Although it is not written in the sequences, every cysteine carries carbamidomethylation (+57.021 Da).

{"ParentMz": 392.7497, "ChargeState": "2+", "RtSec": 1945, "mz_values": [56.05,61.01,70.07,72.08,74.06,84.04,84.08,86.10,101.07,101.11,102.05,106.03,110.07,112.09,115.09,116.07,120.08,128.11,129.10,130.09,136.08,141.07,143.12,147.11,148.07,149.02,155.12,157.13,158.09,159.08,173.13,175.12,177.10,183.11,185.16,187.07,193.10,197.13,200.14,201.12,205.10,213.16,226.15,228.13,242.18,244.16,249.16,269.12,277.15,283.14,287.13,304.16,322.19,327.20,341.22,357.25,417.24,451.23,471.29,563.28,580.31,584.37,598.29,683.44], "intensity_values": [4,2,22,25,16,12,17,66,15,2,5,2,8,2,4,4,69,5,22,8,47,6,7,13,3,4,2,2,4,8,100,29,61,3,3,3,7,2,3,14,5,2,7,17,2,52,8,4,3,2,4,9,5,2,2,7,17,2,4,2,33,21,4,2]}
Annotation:
70.07 → imm P
72.08 → imm V
74.06 → a_1
84.08 → imm K-NH3
86.10 → imm L/I
101.11 → imm K
129.10 → y_1-H2O
130.09 → y_1-NH3
147.11 → y_1
173.13 → a_2
183.11 → b_2-H2O
185.16 → internal-VL-CO
200.14 → internal-LN-CO
201.12 → b_2
213.16 → internal-VL
226.15 → y_2-H2O
228.13 → internal-LN
244.16 → y_2
327.20 → internal-VLN
341.22 → internal-LNL
357.25 → y_3
471.29 → y_4
584.37 → y_5
683.44 → y_6
Proposed peptide: TVLNLPK
Confidence in the match: very high, 99%
Modifications: none | Elemental formula: C36H65N9O10 | Monoisotopic mass: 783.4854 Da | Precursor mass error: -0.8 ppm | Intensity explained: 51% | Species: Phaeodactylum tricornutum | Neutral mass: 783.485 Da | Residues the ladder does not order: none

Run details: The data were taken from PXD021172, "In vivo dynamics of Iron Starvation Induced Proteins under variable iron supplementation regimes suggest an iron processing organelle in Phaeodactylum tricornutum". The biological material was derived from Phaeodactylum tricornutum. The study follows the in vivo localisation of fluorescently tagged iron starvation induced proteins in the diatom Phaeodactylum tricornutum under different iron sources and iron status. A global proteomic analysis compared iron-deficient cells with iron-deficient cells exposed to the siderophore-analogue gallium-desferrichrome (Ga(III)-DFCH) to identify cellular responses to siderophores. Sample conditions: material: cells. The peptides result from digestion with trypsin. Data were collected on Q Exactive Plus.